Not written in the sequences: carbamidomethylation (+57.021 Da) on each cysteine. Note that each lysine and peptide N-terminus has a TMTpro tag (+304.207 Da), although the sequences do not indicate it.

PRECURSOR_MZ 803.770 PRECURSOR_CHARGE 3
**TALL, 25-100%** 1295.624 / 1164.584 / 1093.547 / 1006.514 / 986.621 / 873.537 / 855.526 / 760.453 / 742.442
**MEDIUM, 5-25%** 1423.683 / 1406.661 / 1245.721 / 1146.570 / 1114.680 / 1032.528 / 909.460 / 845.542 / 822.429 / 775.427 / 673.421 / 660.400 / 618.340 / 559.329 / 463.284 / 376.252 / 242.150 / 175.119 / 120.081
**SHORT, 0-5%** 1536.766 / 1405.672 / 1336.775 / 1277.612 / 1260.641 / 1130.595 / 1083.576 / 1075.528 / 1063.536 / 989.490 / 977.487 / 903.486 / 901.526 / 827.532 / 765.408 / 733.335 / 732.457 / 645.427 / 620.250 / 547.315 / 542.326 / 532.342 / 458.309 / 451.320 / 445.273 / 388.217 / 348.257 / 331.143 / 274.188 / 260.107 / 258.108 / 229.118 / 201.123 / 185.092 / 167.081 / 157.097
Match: ASPLSLLQMASPSGFCALVR - 99%
Formula: C100[13C]7H178N26[15N]2O30S2; Theoretical neutral mass: 2408.2881 Da; Bonds covered: 17 of 19; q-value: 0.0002
Peak labels: 120.08 -> immonium F, 157.10 -> int(SP-CO), 167.08 -> int(SP-H2O), 175.12 -> y1, 185.09 -> int(SP), 201.12 -> int(LS), 242.15 -> int(LQ), 260.11 -> int(QM), 274.19 -> y2, 331.14 -> int(QMA), 348.26 -> a1, 376.25 -> b1, 445.27 -> b2-H2O, 458.31 -> y4, 463.28 -> b2, 532.34 -> a3, 542.33 -> b3-H2O, 618.34 -> y5, 620.25 -> int(PSGFCA), 645.43 -> a4, 673.42 -> b4, 732.46 -> a5, 742.44 -> b5-H2O, 760.45 -> b5, 765.41 -> y6, 822.43 -> y7, 845.54 -> a6, 855.53 -> b6-H2O, 873.54 -> b6, 909.46 -> y8, 986.62 -> b7, 989.49 -> y9-NH3, 1006.51 -> y9, 1075.53 -> y10-H2O, 1093.55 -> y10, 1114.68 -> b8, 1146.57 -> y11-H2O, 1164.58 -> y11, 1245.72 -> b9, 1277.61 -> y12-H2O, 1295.62 -> y12, 1405.67 -> y13-H2O, 1406.66 -> y13-NH3, 1423.68 -> y13, 1536.77 -> y14

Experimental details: Sample origin: Rattus norvegicus. Cleavage enzyme: trypsin. The mass spectrometer used for acquisition was Q Exactive HF.